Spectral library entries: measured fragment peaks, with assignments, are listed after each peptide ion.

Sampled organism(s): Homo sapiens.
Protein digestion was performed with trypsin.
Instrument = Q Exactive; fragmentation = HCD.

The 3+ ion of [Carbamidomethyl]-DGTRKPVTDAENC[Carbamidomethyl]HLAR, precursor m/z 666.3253
110.0716 10 H immonium
127.0503 11
129.1024 10
145.0605 9 a1
169.1331 16 PV-28 internal
175.1188 39 y1
197.1277 8 PV internal
230.0766 9 b2
246.1559 38 y2
248.6523 12 y4^2
306.2023 8
328.6678 13 y5^2
359.0275 17
359.2394 29 y3
385.6888 28 y6^2
391.2160 10
392.2265 24
397.2202 7 b7-18^2
428.2375 11
441.2031 10 y7-18^2
442.7530 13
447.7418 9 b8-18^2
450.2124 8 y7^2
456.7474 7 b8^2
485.7286 30 y8^2
487.2282 8 b4
496.3010 36 y4
505.2598 8 b9-18^2
514.2627 29 b9^2
535.7850 7
538.2863 10
549.7802 9 b10^2
581.8344 8
593.7684 8 y10^2
597.3029 7 b5-18
602.9695 9
603.3028 29
608.9755 100 y16^3
614.3060 8 b11^2
615.3192 19 b5
641.9771 10
646.3160 7
648.3737 7
651.6533 7
654.6466 10
656.3290 31 y5
660.3203 34 precursor-18^3
660.6523 72 precursor-17^3
770.3705 60 y6
783.4457 7
805.8745 7
811.4589 9
819.8678 8 b14^2
855.4747 10
876.4226 7
882.3943 7 y7-17
899.4116 32 y7
911.9323 7 b16^2
912.9492 7 y16^2
970.4499 32 y8
1027.5201 19 b9
1085.4799 32 y9
1186.5220 22 y10
1227.5969 8 b11
Probability: 90%